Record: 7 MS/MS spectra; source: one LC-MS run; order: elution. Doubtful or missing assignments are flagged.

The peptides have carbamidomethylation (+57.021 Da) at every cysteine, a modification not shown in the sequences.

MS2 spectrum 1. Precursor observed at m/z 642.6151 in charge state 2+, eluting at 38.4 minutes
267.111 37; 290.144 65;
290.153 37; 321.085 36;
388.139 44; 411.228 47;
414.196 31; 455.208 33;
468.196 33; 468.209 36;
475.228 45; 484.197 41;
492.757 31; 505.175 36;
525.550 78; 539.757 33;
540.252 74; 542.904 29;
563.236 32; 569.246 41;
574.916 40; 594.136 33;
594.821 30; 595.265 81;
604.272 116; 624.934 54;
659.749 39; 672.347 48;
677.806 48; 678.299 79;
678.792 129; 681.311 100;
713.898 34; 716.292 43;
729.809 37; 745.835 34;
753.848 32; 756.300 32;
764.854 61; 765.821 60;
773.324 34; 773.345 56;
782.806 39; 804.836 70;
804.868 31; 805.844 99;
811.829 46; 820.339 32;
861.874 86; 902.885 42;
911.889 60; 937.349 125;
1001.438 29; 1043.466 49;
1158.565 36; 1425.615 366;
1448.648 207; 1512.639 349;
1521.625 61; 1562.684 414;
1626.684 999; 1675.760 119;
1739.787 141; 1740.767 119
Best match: unassigned
Observed mass: 1283.216 Da

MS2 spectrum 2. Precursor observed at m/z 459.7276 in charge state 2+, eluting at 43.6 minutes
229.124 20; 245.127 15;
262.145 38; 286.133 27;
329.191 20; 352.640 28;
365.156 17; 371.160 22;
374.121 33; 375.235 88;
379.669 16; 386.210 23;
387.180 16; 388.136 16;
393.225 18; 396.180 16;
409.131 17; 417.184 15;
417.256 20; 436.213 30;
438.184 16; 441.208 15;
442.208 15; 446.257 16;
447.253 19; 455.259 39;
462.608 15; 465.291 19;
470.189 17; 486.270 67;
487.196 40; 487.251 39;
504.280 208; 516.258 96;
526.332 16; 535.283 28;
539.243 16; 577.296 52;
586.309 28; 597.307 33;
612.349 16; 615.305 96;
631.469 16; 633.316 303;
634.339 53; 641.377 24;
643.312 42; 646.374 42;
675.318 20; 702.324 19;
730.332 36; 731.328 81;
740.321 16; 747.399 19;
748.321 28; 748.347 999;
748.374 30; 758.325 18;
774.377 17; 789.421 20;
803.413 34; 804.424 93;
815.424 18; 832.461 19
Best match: GLDEELSR
Confidence in the match: 90%
Elemental formula: C37H63N11O16; Mass error: -5.2 ppm; Backbone bonds with an ion: 4 of 7; Observed mass: 917.441 Da; Order taken from the database: G1-L2, L6-R8
Annotated peaks:
* 748.347 = y6+
* 633.316 = y5+
* 504.280 = y4+
* 615.305 = y5-H2O+
* 375.235 = y3+
* 731.328 = y6-NH3+
* 486.270 = y4-H2O+
* 487.251 = y4-NH3+
* 730.332 = y6-H2O+
* 374.121 = int(DEE)
* 245.127 = y2-NH3+

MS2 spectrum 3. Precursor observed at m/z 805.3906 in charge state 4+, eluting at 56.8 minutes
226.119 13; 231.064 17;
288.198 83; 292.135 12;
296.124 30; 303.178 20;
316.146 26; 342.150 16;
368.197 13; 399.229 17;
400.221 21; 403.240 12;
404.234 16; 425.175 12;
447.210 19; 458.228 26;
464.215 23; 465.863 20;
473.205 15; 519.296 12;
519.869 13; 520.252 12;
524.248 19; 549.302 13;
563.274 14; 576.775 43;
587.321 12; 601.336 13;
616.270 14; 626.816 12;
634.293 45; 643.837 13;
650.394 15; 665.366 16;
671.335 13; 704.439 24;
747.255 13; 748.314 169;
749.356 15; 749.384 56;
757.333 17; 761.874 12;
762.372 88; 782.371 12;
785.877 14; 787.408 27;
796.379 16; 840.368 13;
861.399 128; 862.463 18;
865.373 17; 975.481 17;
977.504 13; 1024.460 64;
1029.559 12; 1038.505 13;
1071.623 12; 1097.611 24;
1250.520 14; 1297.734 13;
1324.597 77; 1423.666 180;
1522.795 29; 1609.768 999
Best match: no reliable match
Observed mass: 3217.533 Da

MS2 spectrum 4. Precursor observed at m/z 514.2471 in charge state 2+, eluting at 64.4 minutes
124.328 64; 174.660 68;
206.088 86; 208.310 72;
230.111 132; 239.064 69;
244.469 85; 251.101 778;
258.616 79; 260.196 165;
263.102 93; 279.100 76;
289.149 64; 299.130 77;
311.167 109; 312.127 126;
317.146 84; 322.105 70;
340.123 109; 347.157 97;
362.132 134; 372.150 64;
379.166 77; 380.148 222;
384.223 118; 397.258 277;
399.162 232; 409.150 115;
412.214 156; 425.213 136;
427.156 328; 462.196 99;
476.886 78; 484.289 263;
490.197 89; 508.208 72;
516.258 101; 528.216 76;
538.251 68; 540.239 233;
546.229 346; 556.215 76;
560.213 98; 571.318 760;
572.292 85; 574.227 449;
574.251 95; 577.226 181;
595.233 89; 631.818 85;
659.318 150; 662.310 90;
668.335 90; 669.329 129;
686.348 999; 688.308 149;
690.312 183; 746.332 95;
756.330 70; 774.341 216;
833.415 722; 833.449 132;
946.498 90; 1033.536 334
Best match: no peptide assigned
Observed mass: 1026.480 Da

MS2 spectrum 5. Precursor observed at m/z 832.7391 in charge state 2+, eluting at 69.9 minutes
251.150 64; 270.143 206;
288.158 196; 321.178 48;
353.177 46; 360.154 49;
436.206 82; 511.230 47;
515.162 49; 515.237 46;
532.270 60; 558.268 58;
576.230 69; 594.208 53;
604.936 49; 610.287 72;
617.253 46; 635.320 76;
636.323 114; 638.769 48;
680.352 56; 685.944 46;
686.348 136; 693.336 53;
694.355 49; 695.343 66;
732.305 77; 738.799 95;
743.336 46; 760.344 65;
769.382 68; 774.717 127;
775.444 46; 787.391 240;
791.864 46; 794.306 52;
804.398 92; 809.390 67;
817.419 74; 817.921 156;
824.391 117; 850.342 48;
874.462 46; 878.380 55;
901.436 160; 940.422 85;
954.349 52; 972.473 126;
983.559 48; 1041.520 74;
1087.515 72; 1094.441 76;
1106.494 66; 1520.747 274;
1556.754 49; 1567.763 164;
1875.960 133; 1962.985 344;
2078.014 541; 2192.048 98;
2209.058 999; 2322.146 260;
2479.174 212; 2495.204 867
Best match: not identified
Observed mass: 1663.464 Da

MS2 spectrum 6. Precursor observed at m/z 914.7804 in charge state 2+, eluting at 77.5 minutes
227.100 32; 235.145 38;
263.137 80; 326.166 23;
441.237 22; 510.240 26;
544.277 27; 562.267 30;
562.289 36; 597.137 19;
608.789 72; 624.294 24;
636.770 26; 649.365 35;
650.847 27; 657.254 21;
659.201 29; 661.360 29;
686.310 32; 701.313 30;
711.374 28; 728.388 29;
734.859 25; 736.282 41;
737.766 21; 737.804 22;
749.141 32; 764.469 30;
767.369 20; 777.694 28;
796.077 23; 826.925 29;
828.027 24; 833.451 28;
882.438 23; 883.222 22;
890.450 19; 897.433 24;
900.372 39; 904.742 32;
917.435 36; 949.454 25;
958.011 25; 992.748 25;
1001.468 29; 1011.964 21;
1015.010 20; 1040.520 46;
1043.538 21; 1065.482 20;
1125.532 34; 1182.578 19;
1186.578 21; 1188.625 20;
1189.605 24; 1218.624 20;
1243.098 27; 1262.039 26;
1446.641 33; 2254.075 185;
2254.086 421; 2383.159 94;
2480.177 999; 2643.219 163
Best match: none found
Observed mass: 1827.546 Da

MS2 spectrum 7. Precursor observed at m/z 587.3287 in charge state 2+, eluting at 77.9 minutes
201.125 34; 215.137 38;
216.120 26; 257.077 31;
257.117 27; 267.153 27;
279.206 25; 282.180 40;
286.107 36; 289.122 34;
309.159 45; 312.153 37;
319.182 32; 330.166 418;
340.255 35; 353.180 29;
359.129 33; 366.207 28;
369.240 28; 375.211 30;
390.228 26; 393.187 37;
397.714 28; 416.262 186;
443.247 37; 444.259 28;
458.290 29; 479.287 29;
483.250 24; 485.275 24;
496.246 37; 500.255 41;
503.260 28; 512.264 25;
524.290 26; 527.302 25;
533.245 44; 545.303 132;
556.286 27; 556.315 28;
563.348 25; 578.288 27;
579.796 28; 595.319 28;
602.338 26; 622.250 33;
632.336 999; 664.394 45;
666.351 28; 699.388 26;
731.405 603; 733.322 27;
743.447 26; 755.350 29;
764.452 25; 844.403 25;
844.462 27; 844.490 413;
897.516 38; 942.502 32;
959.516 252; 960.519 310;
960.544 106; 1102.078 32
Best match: TLDLVSEALGR
Confidence in the match: 90%
Elemental formula: C50H88N14O18; Mass error: +2.3 ppm; Backbone bonds with an ion: 6 of 10; Observed mass: 1172.643 Da; Order taken from the database: T1-L2, A8-R11
Annotated peaks:
* 632.336 = y6+
* 731.405 = y7+
* 330.166 = b3+
* 844.490 = y8+
* 959.516 = y9+
* 416.262 = y4+
* 545.303 = y5+
* 215.137 = b2+
* 312.153 = b3-H2O+
* 443.247 = b4+
* 366.207 = y7++

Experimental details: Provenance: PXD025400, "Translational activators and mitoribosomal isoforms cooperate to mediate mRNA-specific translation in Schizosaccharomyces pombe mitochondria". Organism of origin: Schizosaccharomyces pombe 927. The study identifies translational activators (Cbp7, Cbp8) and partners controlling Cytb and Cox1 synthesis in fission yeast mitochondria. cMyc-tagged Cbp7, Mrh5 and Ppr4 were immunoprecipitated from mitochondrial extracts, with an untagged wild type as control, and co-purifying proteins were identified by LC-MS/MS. Anti-cMyc immunoprecipitation from mitochondria (Mg2+), short SDS-PAGE migration, Coomassie staining, in-gel trypsin digestion; nanoElute C18 Aurora column 100 min gradient, timsTOF Pro PASEF DDA, m/z 100-1700. The sample: material: mitochondria; extract: anti-cMyc immunoprecipitate. Digest: trypsin. The mass spectrometer used for acquisition was timsTOF Pro.